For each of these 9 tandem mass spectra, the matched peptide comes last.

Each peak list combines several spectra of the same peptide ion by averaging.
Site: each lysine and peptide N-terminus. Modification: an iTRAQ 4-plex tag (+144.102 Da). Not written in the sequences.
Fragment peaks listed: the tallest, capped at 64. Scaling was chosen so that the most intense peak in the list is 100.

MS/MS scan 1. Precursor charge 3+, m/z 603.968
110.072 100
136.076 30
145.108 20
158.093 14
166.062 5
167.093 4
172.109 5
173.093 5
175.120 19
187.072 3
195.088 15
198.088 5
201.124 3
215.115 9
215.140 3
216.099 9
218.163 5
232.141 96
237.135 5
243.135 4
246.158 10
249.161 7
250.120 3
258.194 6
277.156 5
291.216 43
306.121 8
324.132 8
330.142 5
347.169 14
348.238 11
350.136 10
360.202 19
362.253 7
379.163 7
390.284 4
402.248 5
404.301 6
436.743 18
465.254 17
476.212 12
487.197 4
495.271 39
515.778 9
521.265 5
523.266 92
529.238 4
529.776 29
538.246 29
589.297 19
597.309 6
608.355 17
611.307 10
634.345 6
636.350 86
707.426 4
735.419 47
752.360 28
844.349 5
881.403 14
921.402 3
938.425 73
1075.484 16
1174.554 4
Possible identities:
* TNYLVHGEYLEDGR (0.99)
Elemental formula: C77[13C]3H120N21[15N]O26
Fragment assignments:
110.072 100 H immonium
136.076 30 Y immonium
145.108 20 intact tag
158.093 14 y1-17
166.062 5 ?
167.093 4 internal-HG-28
172.109 5 ?
173.093 5 ?
175.120 19 y1
187.072 3 internal-GE
195.088 15 internal-HG
198.088 5 ?
201.124 3 ?
215.115 9 y2-17
215.140 3 internal-LE-28
216.099 9 ?
218.163 5 a1
232.141 96 y2
237.135 5 internal-VH
243.135 4 internal-LE
246.158 10 b1
249.161 7 internal-YL-28
250.120 3 ?
258.194 6 ?
277.156 5 internal-YL
291.216 43 ?
306.121 8 internal-HGE-18
324.132 8 internal-HGE
330.142 5 y3-17
347.169 14 y3
348.238 11 ?
350.136 10 internal-GEY
360.202 19 b2
362.253 7 ?
379.163 7 ?
390.284 4 ?
402.248 5 ?
404.301 6 ?
436.743 18 b6^2
465.254 17 b7^2
476.212 12 y4
487.197 4 internal-HGEY
495.271 39 a3
515.778 9 ?
521.265 5 b8-17^2
523.266 92 b3
529.238 4 y9-18^2
529.776 29 b8^2
538.246 29 y9^2
589.297 19 y5
597.309 6 ?
608.355 17 a4
611.307 10 b9^2
634.345 6 ?
636.350 86 b4
707.426 4 a5
735.419 47 b5
752.360 28 y6
844.349 5 ?
881.403 14 y7
921.402 3 y8-17
938.425 73 y8
1075.484 16 y9
1174.554 4 y10

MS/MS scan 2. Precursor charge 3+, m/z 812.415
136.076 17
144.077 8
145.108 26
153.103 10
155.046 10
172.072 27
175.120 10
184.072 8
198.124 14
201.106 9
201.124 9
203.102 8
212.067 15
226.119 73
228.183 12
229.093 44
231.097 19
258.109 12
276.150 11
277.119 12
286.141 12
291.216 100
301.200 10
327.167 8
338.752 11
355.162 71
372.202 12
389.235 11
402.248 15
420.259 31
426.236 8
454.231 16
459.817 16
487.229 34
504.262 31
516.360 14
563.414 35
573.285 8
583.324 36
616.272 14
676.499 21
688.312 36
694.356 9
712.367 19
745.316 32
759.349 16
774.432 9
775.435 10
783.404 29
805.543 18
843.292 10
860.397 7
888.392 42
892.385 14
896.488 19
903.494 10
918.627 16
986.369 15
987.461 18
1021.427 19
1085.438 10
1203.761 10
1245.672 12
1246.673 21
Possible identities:
* TGS(+79.97)DEEFEIGDILEIKK (0.85)
* T(+79.97)GSDEEFEIGDILEIKK (0.15)
Elemental formula: C96[13C]9H172N22[15N]3O38P
Fragment assignments (first sequence):
136.076 17 ?
144.077 8 ?
145.108 26 intact tag
153.103 10 ?
155.046 10 ?
172.072 27 ?
175.120 10 ?
184.072 8 ?
198.124 14 ?
201.106 9 ?
201.124 9 ?
203.102 8 ?
212.067 15 ?
226.119 73 ?
228.183 12 ?
229.093 44 ?
231.097 19 ?
258.109 12 ?
276.150 11 ?
277.119 12 ?
286.141 12 internal-IGD
291.216 100 y1
301.200 10 ?
327.167 8 ?
338.752 11 y3^2
355.162 71 ?
372.202 12 b3-98
389.235 11 ?
402.248 15 ?
420.259 31 ?
426.236 8 ?
454.231 16 ?
459.817 16 y5^2
487.229 34 b4-98
504.262 31 ?
516.360 14 y6^2
563.414 35 y2
573.285 8 ?
583.324 36 ?
616.272 14 b5-98
676.499 21 y3
688.312 36 ?
694.356 9 ?
712.367 19 ?
745.316 32 b6-98
759.349 16 ?
774.432 9 ?
775.435 10 ?
783.404 29 ?
805.543 18 y4
843.292 10 b6
860.397 7 ?
888.392 42 ?
892.385 14 b7-98
896.488 19 ?
903.494 10 ?
918.627 16 y5
986.369 15 ?
987.461 18 ?
1021.427 19 b8-98
1085.438 10 ?
1203.761 10 y8
1245.672 12 ?
1246.673 21 ?

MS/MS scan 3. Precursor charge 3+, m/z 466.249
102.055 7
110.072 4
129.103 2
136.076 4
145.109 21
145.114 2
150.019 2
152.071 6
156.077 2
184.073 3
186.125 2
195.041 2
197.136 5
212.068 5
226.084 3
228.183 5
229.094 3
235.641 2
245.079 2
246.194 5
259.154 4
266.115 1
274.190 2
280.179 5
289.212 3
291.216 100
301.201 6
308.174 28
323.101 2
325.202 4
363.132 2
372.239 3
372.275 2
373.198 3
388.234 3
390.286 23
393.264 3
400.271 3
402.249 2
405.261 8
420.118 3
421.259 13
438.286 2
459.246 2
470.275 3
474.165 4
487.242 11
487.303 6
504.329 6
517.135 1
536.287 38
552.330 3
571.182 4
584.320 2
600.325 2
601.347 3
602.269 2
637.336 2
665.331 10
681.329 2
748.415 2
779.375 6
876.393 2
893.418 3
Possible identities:
* YIDENNNVK (0.99)
Elemental formula: C55[13C]6H97N15[15N]2O20
Fragment assignments:
102.055 7 E immonium
110.072 4 ?
129.103 2 ?
136.076 4 Y immonium
145.109 21 intact tag
145.114 2 ?
150.019 2 ?
152.071 6 ?
156.077 2 ?
184.073 3 ?
186.125 2 ?
195.041 2 ?
197.136 5 ?
212.068 5 ?
226.084 3 ?
228.183 5 ?
229.094 3 internal-NN
235.641 2 ?
245.079 2 internal-DE
246.194 5 ?
259.154 4 ?
266.115 1 ?
274.190 2 y1-17
280.179 5 a1
289.212 3 ?
291.216 100 y1
301.201 6 ?
308.174 28 b1
323.101 2 ?
325.202 4 ?
363.132 2 ?
372.239 3 ?
372.275 2 y2-18
373.198 3 ?
388.234 3 ?
390.286 23 y2
393.264 3 a2
400.271 3 ?
402.249 2 ?
405.261 8 ?
420.118 3 ?
421.259 13 b2
438.286 2 ?
459.246 2 ?
470.275 3 ?
474.165 4 ?
487.242 11 ?
487.303 6 y3-17
504.329 6 y3
517.135 1 ?
536.287 38 b3
552.330 3 ?
571.182 4 ?
584.320 2 ?
600.325 2 ?
601.347 3 y4-17
602.269 2 ?
637.336 2 a4
665.331 10 b4
681.329 2 ?
748.415 2 ?
779.375 6 b5
876.393 2 b6-17
893.418 3 b6

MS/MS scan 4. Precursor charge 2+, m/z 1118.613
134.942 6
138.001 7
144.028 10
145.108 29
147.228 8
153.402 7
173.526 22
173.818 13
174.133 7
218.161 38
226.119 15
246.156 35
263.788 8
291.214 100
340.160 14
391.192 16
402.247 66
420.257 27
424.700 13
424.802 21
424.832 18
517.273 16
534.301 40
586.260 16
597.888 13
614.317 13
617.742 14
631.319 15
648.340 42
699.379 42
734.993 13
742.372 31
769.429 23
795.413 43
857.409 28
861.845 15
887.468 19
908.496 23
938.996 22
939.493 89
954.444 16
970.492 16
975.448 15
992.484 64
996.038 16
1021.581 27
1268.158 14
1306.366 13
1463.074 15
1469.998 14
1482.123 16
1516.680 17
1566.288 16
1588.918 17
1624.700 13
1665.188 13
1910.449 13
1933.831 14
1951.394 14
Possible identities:
* TIPQDEKDILFNNEK (0.99)
Elemental formula: C91[13C]9H162N23[15N]3O31
Fragment assignments:
134.942 6 ?
138.001 7 ?
144.028 10 ?
145.108 29 intact tag
147.228 8 ?
153.402 7 ?
173.526 22 ?
173.818 13 ?
174.133 7 ?
218.161 38 a1
226.119 15 internal-PQ
246.156 35 b1
263.788 8 ?
291.214 100 y1
340.160 14 ?
391.192 16 ?
402.247 66 y2-18
420.257 27 y2
424.700 13 ?
424.802 21 ?
424.832 18 ?
517.273 16 y3-17
534.301 40 y3
586.260 16 ?
597.888 13 ?
614.317 13 ?
617.742 14 ?
631.319 15 y4-17
648.340 42 y4
699.379 42 b5
734.993 13 ?
742.372 31 ?
769.429 23 y10^2
795.413 43 y5
857.409 28 internal-PQDEKD
861.845 15 ?
887.468 19 ?
908.496 23 y6
938.996 22 ?
939.493 89 y13^2
954.444 16 ?
970.492 16 ?
975.448 15 ?
992.484 64 ?
996.038 16 y14^2
1021.581 27 y7
1268.158 14 ?
1306.366 13 ?
1463.074 15 ?
1469.998 14 ?
1482.123 16 ?
1516.680 17 ?
1566.288 16 ?
1588.918 17 ?
1624.700 13 ?
1665.188 13 ?
1910.449 13 ?
1933.831 14 ?
1951.394 14 ?

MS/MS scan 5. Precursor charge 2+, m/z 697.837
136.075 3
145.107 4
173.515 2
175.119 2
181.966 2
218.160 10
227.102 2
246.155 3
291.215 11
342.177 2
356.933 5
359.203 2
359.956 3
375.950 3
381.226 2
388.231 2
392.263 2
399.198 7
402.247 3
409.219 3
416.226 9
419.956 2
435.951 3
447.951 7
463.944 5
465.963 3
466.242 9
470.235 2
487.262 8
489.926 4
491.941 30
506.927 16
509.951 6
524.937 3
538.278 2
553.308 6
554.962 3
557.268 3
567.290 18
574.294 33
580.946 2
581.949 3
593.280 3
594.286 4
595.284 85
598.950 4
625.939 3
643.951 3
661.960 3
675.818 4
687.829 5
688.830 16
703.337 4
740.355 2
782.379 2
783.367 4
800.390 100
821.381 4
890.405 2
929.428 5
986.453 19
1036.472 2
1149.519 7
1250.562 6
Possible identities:
* TYGEPESAGPSR (0.99)
Elemental formula: C56[13C]3H91N16[15N]O22
Fragment assignments:
136.075 3 Y immonium
145.107 4 intact tag
173.515 2 ?
175.119 2 y1
181.966 2 ?
218.160 10 a1
227.102 2 internal-EP
246.155 3 b1
291.215 11 ?
342.177 2 y3-17
356.933 5 ?
359.203 2 y3
359.956 3 ?
375.950 3 ?
381.226 2 a2
388.231 2 ?
392.263 2 ?
399.198 7 y4-17
402.247 3 ?
409.219 3 b2
416.226 9 y4
419.956 2 ?
435.951 3 ?
447.951 7 ?
463.944 5 ?
465.963 3 ?
466.242 9 b3
470.235 2 y5-17
487.262 8 y5
489.926 4 ?
491.941 30 ?
506.927 16 ?
509.951 6 ?
524.937 3 ?
538.278 2 ?
553.308 6 ?
554.962 3 ?
557.268 3 y6-17
567.290 18 a4
574.294 33 y6
580.946 2 ?
581.949 3 ?
593.280 3 ?
594.286 4 ?
595.284 85 b4
598.950 4 ?
625.939 3 ?
643.951 3 ?
661.960 3 ?
675.818 4 ?
687.829 5 ?
688.830 16 prec-18^2
703.337 4 y7
740.355 2 ?
782.379 2 y8-18
783.367 4 y8-17
800.390 100 y8
821.381 4 b6
890.405 2 b7-18
929.428 5 y9
986.453 19 y10
1036.472 2 b9
1149.519 7 y11
1250.562 6 ?

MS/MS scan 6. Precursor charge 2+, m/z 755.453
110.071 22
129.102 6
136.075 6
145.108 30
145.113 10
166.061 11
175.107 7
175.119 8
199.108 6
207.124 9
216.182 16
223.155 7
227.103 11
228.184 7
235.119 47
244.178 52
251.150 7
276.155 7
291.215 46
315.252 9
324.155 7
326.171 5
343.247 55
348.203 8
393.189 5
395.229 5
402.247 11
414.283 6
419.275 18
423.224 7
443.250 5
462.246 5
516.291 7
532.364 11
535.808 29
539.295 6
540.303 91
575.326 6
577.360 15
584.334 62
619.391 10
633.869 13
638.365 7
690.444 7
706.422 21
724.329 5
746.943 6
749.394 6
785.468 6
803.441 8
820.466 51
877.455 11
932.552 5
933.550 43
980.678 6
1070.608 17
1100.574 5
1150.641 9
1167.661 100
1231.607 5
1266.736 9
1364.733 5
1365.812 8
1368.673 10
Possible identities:
* VVPHINSSLQK (0.99)
Elemental formula: C62[13C]6H116N18[15N]2O18
Fragment assignments:
110.071 22 H immonium
129.102 6 ?
136.075 6 ?
145.108 30 intact tag
145.113 10 ?
166.061 11 ?
175.107 7 ?
175.119 8 ?
199.108 6 ?
207.124 9 internal-PH-28
216.182 16 a1
223.155 7 internal-HI-28
227.103 11 ?
228.184 7 ?
235.119 47 internal-PH
244.178 52 b1
251.150 7 internal-HI
276.155 7 ?
291.215 46 y1
315.252 9 a2
324.155 7 ?
326.171 5 ?
343.247 55 b2
348.203 8 internal-PHI
393.189 5 ?
395.229 5 ?
402.247 11 y2-17
414.283 6 ?
419.275 18 y2
423.224 7 ?
443.250 5 ?
462.246 5 internal-PHIN
516.291 7 ?
532.364 11 y3
535.808 29 y8^2
539.295 6 ?
540.303 91 ?
575.326 6 y9-18^2
577.360 15 b4
584.334 62 y9^2
619.391 10 y4
633.869 13 y10^2
638.365 7 ?
690.444 7 b5
706.422 21 y5
724.329 5 ?
746.943 6 prec-17^2
749.394 6 ?
785.468 6 ?
803.441 8 y6-17
820.466 51 y6
877.455 11 ?
932.552 5 ?
933.550 43 y7
980.678 6 ?
1070.608 17 y8
1100.574 5 ?
1150.641 9 y9-17
1167.661 100 y9
1231.607 5 ?
1266.736 9 y10
1364.733 5 ?
1365.812 8 ?
1368.673 10 ?

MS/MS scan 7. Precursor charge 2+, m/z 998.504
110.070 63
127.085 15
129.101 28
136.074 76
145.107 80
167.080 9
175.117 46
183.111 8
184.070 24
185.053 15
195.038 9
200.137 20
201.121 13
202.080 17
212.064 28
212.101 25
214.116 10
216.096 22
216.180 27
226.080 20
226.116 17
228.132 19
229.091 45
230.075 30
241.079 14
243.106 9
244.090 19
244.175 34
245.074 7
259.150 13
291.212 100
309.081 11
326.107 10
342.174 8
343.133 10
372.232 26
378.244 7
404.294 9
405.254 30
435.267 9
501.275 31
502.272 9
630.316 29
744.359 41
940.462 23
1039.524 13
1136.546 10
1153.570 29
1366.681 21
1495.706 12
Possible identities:
* VQEENVNVNNNYFLR (0.99)
Elemental formula: C84[13C]3H134N25[15N]O28
Fragment assignments:
110.070 63 ?
127.085 15 ?
129.101 28 ?
136.074 76 Y immonium
145.107 80 intact tag
167.080 9 ?
175.117 46 y1
183.111 8 ?
184.070 24 ?
185.053 15 ?
195.038 9 ?
200.137 20 ?
201.121 13 ?
202.080 17 ?
212.064 28 ?
212.101 25 ?
214.116 10 ?
216.096 22 ?
216.180 27 a1
226.080 20 ?
226.116 17 ?
228.132 19 ?
229.091 45 ?
230.075 30 ?
241.079 14 ?
243.106 9 ?
244.090 19 ?
244.175 34 b1
245.074 7 ?
259.150 13 ?
291.212 100 ?
309.081 11 ?
326.107 10 ?
342.174 8 ?
343.133 10 internal-NNN
372.232 26 b2
378.244 7 ?
404.294 9 ?
405.254 30 ?
435.267 9 y3
501.275 31 b3
502.272 9 b3 isotope
630.316 29 b4
744.359 41 b5
940.462 23 y7
1039.524 13 y8
1136.546 10 y9-17
1153.570 29 y9
1366.681 21 y11
1495.706 12 y12

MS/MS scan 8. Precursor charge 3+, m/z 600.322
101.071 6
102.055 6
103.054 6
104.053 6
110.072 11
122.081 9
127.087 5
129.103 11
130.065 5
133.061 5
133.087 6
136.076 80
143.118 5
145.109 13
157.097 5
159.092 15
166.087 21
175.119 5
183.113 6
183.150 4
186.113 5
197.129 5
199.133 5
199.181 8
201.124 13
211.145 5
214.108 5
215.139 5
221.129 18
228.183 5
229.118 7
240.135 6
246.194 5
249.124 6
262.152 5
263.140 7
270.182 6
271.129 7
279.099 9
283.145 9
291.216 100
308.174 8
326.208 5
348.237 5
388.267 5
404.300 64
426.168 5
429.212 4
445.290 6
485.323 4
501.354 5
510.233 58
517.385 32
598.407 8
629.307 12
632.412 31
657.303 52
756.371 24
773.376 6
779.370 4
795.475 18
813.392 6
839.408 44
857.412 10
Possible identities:
* YSDFVTFYDLLK (0.99)
Elemental formula: C82[13C]6H127N15[15N]2O23
Fragment assignments:
101.071 6 ?
102.055 6 ?
103.054 6 ?
104.053 6 ?
110.072 11 ?
122.081 9 ?
127.087 5 ?
129.103 11 ?
130.065 5 ?
133.061 5 ?
133.087 6 ?
136.076 80 Y immonium
143.118 5 ?
145.109 13 intact tag
157.097 5 ?
159.092 15 ?
166.087 21 ?
175.119 5 ?
183.113 6 internal-VT-18
183.150 4 ?
186.113 5 ?
197.129 5 ?
199.133 5 ?
199.181 8 ?
201.124 13 internal-VT
211.145 5 ?
214.108 5 ?
215.139 5 ?
221.129 18 internal-TF-28
228.183 5 ?
229.118 7 internal-DL
240.135 6 ?
246.194 5 ?
249.124 6 internal-TF
262.152 5 ?
263.140 7 ?
270.182 6 ?
271.129 7 ?
279.099 9 internal-YD
283.145 9 ?
291.216 100 y1
308.174 8 b1
326.208 5 ?
348.237 5 ?
388.267 5 ?
404.300 64 y2
426.168 5 internal-FYD
429.212 4 ?
445.290 6 ?
485.323 4 ?
501.354 5 ?
510.233 58 b3
517.385 32 y3
598.407 8 ?
629.307 12 a4
632.412 31 y4
657.303 52 b4
756.371 24 b5
773.376 6 ?
779.370 4 ?
795.475 18 y5
813.392 6 ?
839.408 44 b6-18
857.412 10 b6

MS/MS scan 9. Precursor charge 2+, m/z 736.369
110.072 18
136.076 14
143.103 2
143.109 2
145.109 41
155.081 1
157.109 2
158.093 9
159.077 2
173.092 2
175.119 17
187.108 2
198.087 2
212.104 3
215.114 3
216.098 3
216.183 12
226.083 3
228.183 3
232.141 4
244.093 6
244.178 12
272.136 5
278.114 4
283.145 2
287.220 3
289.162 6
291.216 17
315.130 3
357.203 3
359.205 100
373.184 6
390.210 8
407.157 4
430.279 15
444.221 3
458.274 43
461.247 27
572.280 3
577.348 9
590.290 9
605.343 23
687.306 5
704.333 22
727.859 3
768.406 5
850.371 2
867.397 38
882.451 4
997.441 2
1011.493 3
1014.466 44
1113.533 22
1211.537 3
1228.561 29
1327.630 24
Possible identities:
* VDVFYNEATGGR (0.99)
Elemental formula: C62[13C]3H98N17[15N]O21
Fragment assignments:
110.072 18 ?
136.076 14 Y immonium
143.103 2 ?
143.109 2 ?
145.109 41 intact tag
155.081 1 internal-AT-18
157.109 2 y1-18
158.093 9 y1-17
159.077 2 internal-TG
173.092 2 internal-AT
175.119 17 y1
187.108 2 ?
198.087 2 internal-TGG-18
212.104 3 ?
215.114 3 y2-17
216.098 3 internal-TGG
216.183 12 a1
226.083 3 internal-NE-18
228.183 3 ?
232.141 4 y2
244.093 6 internal-NE
244.178 12 b1
272.136 5 y3-17
278.114 4 internal-YN
283.145 2 ?
287.220 3 ?
289.162 6 y3
291.216 17 ?
315.130 3 internal-NEA
357.203 3 ?
359.205 100 b2
373.184 6 y4-17
390.210 8 y4
407.157 4 internal-YNE
430.279 15 a3
444.221 3 y5-17
458.274 43 b3
461.247 27 y5
572.280 3 y6-18
577.348 9 a4
590.290 9 y6
605.343 23 b4
687.306 5 y7-17
704.333 22 y7
727.859 3 prec-17^2
768.406 5 b5
850.371 2 y8-17
867.397 38 y8
882.451 4 b6
997.441 2 y9-17
1011.493 3 b7
1014.466 44 y9
1113.533 22 y10
1211.537 3 y11-17
1228.561 29 y11
1327.630 24 ?

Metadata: The sample was obtained from Plasmodium falciparum. The fragments were produced by HCD.